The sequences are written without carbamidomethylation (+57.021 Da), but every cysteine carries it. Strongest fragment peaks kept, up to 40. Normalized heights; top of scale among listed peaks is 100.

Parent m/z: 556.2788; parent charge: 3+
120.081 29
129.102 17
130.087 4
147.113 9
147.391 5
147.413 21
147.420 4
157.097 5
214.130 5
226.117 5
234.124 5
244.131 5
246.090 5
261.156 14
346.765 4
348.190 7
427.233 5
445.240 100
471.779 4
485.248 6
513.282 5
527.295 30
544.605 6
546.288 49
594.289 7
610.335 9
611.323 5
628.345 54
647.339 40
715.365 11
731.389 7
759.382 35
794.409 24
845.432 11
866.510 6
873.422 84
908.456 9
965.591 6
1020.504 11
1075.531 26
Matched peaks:
mz,ion
147.113,y(1)+
261.156,y(2)+
348.190,y(3)+
445.240,y(4)+
546.288,y(5)+
647.339,y(6)+
794.409,y(7)+
908.456,y(8)+
527.295,b(4)+
628.345,b(5)+
759.382,b(6)+
873.422,b(7)+
1020.504,b(8)+
129.102,y(1)-H2O+
130.087,y(1)-NH3+
244.131,y(2)-NH3+
427.233,y(4)-H2O+
610.335,b(5)-H2O+
611.323,b(5)-NH3+
731.389,a(6)+
845.432,a(7)+
246.090,internal MN
120.081,immonium F
Matches:
- LRQETMNFTTPSNK: 0.99
Modified residues: none
Formula: C70H115N21O24S
Monoisotopic mass: 1665.8145 Da
Precursor mass error: +0.1 ppm
Bond coverage: 10 of 13
From protein: Replication factor C subunit 3 (LOC113497908, A0A7E5VYU3)
Location: 67-80
Precursor neutral mass: 1665.815 Da
Stretches of unproven order: L1-E4

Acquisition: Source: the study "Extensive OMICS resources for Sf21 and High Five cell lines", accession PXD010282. The study covers Spodoptera frugiperda and Trichoplusia ni. Sample details: strain: High Five; material: cells; extract: tryptic peptides, high pH reversed-phase prefractionated; method: MaxQuant Andromeda peak list, HCD FTMS. Proteolytic enzyme: trypsin. Fragment m/z values are singly charged equivalents where a charge could be assigned, and as recorded otherwise.